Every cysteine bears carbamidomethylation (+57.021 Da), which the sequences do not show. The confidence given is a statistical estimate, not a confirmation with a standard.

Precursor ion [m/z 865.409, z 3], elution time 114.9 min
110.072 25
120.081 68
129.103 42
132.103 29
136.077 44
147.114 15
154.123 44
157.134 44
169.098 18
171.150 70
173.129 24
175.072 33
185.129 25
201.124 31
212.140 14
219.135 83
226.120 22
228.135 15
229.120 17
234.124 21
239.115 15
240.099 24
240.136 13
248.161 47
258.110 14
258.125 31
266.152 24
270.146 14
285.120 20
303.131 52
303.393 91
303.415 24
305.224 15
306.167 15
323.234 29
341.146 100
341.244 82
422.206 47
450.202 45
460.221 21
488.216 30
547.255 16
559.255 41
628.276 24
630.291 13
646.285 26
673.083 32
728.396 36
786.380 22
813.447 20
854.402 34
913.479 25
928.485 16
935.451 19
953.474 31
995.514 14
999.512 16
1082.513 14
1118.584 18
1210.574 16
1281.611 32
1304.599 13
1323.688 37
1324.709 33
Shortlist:
#1 STNFPPAATSGGSGAVEQAPAGDFASSL: 0.90
Chemical formula: C111H168N30O42; Calculated monoisotopic mass: 2593.1932 Da; Bond coverage: 8 of 27; Protein: LD07532p (wal, Q7KLW5); Protein's organism: Drosophila melanogaster; Specificity: one end was not made by the enzyme; Residues whose order the peaks leave open: S1-N3, P6-A8, T9-Q18, A19-A25
Fragment ions: 341.15 -> internal-PAGD, 219.14 -> y2, 120.08 -> imm F, 303.13 -> b3, 422.21 -> a4, 450.20 -> b4, 559.26 -> internal-PAGDFA, 201.12 -> y2-H2O, 488.22 -> internal-PAGDF, 132.10 -> y1, 266.15 -> internal-PPA, 226.12 -> internal-PAG, 786.38 -> b8, 460.22 -> internal-TNFP, 285.12 -> b3-H2O, 935.45 -> y10, 547.26 -> b5, 228.14 -> internal-GAV, 306.17 -> y3, 240.14 -> internal-PAA

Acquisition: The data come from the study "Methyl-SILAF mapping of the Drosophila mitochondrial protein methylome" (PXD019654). Sample: Drosophila melanogaster. Digested with trypsin. The fragments were produced by HCD.